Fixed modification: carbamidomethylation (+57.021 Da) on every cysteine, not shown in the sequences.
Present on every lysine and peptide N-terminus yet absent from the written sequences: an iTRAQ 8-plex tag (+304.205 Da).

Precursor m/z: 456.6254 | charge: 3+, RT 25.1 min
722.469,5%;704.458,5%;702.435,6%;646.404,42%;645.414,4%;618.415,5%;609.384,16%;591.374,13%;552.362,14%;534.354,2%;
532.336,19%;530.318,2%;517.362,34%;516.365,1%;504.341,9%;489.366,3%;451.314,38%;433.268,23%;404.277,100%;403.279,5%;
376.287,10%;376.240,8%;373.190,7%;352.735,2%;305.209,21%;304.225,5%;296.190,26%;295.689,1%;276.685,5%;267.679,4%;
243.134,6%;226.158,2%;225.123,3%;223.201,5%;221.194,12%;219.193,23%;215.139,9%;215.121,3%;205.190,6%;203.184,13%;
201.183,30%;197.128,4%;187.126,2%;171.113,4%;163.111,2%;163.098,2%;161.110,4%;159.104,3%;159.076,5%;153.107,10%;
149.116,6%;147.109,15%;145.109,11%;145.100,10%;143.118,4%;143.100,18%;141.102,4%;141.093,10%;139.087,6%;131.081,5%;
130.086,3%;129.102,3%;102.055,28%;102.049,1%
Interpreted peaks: 102.055 imm. E, 131.081 internal GT-CO, 143.118 internal LG-CO, 159.076 internal GT, 171.113 internal LG, 215.139 internal IE-CO, 225.123 internal IE-H2O, 226.158 y1(2+), 243.134 internal IE, 267.679 y2-H2O(2+), 276.685 y2(2+), 296.190 y3-H2O(2+), 305.209 intact tag, 352.735 y4-H2O(2+), 376.287 a1, 404.277 b1, 451.314 y1, 489.366 a2, 517.362 b2, 534.354 y2-H2O, 552.362 y2, 591.374 y3-H2O, 609.384 y3, 618.415 a3, 646.404 b3, 704.458 y4-H2O, 722.469 y4
Likeliest peptide: VIELGTK
Estimated confidence: firm
PTMs: only the fixed ones
Elemental formula: C48[13C]14H110N14[15N]2O17
Cleavages seen: 6 of 6
From protein: Phycobiliprotein ApcE (apcE, B0JW16)
Protein positions: 805-811
Organism: Microcystis aeruginosa

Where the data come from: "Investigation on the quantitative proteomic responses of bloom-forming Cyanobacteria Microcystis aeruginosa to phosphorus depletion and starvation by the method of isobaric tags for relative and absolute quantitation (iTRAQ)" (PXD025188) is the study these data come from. The biological source of the sample is Microcystis aeruginosa. Recorded for this sample: strain: FACHB-905; material: cells; medium: BG-11 with varied phosphorus; time: 7 days; mixed conditions: phosphorus 5.4 mg/L (2 replicates), 0.054 mg/L (3 replicates), 0 mg/L (3 replicates); fraction: SCX fraction 7. The digesting enzyme was trypsin. Acquired on Q Exactive HF with HCD.